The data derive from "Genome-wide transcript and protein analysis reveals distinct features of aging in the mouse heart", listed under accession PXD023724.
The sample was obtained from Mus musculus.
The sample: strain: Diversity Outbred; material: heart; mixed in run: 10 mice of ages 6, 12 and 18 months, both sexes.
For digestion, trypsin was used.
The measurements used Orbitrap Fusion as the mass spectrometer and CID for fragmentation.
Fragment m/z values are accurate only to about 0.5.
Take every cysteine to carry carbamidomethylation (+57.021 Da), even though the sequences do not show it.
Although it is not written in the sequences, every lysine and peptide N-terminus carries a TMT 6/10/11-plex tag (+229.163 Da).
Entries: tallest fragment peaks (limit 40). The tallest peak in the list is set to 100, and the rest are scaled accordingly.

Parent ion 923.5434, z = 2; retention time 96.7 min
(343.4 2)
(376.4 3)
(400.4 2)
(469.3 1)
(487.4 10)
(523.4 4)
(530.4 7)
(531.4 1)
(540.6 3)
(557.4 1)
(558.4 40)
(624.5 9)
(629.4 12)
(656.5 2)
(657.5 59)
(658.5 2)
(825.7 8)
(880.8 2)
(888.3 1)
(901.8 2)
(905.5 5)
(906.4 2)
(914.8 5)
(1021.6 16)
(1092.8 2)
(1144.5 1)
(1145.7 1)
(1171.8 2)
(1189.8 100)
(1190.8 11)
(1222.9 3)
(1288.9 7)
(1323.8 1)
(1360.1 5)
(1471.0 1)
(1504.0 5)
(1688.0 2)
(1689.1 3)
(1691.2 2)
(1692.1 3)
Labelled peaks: 376.4 y1 +K; 523.4 y2 +F; 624.5 y3 +T; 1021.6 y7; 1189.8 y9 +PA; 1288.9 y10 +V; 1360.1 y11 +A; 1504.0 y13 +GS; 343.4 b1 +L; 400.4 b2 +G; 487.4 b3 +S; 558.4 b4 +A; 657.5 b5 +V; 825.7 b7 +PA; 1222.9 b11; 1323.8 b12 +T; 1171.8 y9-H2O; 540.6 b4-H2O; 530.4 a4; 629.4 a5; 914.8 p-H2O++; 658.5 b5 iso1; 1190.8 y9 iso1
Sequences that fit:
* LGSAVPAPSNVTFK (0.99)
Modified residues: only the fixed ones
Source protein: Proline rich basic protein 1 (Prob1, A0A087WR45)
Taxon: Mus musculus
Residues the ladder does not order: P6-A7, P8-V11